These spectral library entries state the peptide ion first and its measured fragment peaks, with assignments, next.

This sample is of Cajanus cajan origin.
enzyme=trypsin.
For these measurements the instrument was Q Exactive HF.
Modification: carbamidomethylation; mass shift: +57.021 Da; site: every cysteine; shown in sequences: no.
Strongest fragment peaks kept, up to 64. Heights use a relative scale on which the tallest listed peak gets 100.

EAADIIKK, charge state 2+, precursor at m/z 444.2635
275.208; 100.0 <y2>
369.140; 92.6 <b4-H2O>
155.081; 73.8
616.403; 71.4 <y5>
687.440; 69.4 <y6>
147.113; 59.4 <y1>
173.092; 58.9 <a2>
501.376; 56.2 <y4>
388.292; 51.7 <y3>
242.186; 51.5 <internal IK>
300.155; 46.9 <internal ADI>
130.086; 44.8 <y1-NH3>
183.077; 34.5 <b2-H2O>
323.135; 32.5
435.258; 29.9 <prec-H2O^2>
201.123; 28.4 <internal DI-CO>
257.197; 24.8 <y2-H2O>
454.229; 24.6
254.113; 23.0 <b3-H2O>
187.071; 22.1 <internal AD>
229.118; 21.5 <internal DI>
201.087; 18.2 <b2>
223.276; 17.5
141.066; 15.6
482.225; 15.4 <b5-H2O>
344.224; 15.1 <y6^2>
226.118; 14.9
758.477; 14.6 <y7>
341.146; 11.2
260.197; 11.0
258.181; 10.7 <y2-NH3>
258.108; 10.4 <internal AAD>
760.407; 10.0
413.239; 9.8 <internal ADII>
379.742; 8.7 <y7^2>
308.706; 8.6 <y5^2>
598.393; 8.2 <y5-H2O>
371.192; 8.1 <internal AADI>
370.281; 7.8 <y3-H2O>
741.415; 7.8 <b7>
159.076; 7.6 <internal AD-CO>
342.202; 7.1 <internal DII>
343.197; 6.9
199.181; 6.6 <internal II-CO>
359.028; 6.5
254.150; 6.2
669.430; 5.9 <y6-H2O>
647.325; 5.7
197.164; 5.4
436.218; 5.4
387.151; 5.1 <b4>
143.081; 4.9 <internal AA>
136.076; 4.8
488.307; 4.7
302.577; 4.7
272.160; 4.5
251.192; 2.9 <y4^2>
240.170; 2.9
130.106; 2.8
243.134; 2.8
385.245; 2.7
501.220; 2.6
629.313; 2.6
227.176; 2.5 <internal II>
Chance of being right: 99%

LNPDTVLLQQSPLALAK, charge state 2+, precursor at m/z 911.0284
1181.724; 100.0 <y11>
1068.644; 90.6 <y10>
314.135; 81.1 <internal PDT>
612.410; 67.3 <y6>
938.532; 61.3 <y9-NH3>
699.443; 56.9 <y7>
296.124; 56.8 <internal PDT-H2O>
955.557; 50.6 <y9>
827.500; 43.1 <y8>
526.286; 43.1 <internal PDTVL>
213.087; 40.3 <internal PD>
211.144; 40.2 <internal PL>
413.203; 39.1 <internal PDTV>
183.149; 35.3 <internal PL-CO>
343.198; 33.8
395.193; 33.6
218.150; 26.2 <y2>
402.271; 25.6 <y4>
367.197; 24.8
228.134; 24.4 <b2>
385.207; 24.3
331.233; 24.2 <y3>
834.383; 23.3
833.378; 23.1
1143.587; 22.5
639.369; 22.2 <internal PDTVLL>
498.292; 21.9
147.113; 21.7 <y1>
282.181; 20.8 <internal PLA>
810.475; 18.7 <y8-NH3>
508.277; 17.7
1280.789; 17.3 <y12>
622.319; 17.0 <b6-H2O>
183.113; 16.6
1142.585; 10.5
1030.504; 10.4
640.329; 10.4 <b6>
506.223; 9.6
1002.510; 9.5
623.304; 9.4 <b6-NH3>
937.550; 9.2 <y9-H2O>
1386.696; 9.2
605.294; 8.9
608.303; 8.9
509.234; 8.8
211.107; 8.8 <b2-NH3>
130.087; 8.4 <y1-NH3>
621.359; 8.3
1594.917; 8.3 <y15 isotope>
753.414; 8.0 <b7>
185.092; 7.9 <internal SP>
171.113; 7.7
169.133; 7.4
242.150; 7.3 <internal LQ>
1593.920; 7.3 <y15>
410.167; 7.1
395.266; 7.0 <internal PLAL>
201.123; 6.9 <y2-NH3>
369.214; 6.9 <internal SPLA>
767.429; 6.7
409.207; 6.7
532.323; 6.7
217.082; 6.7 <internal DT>
482.297; 6.6
Chance of being right: 99%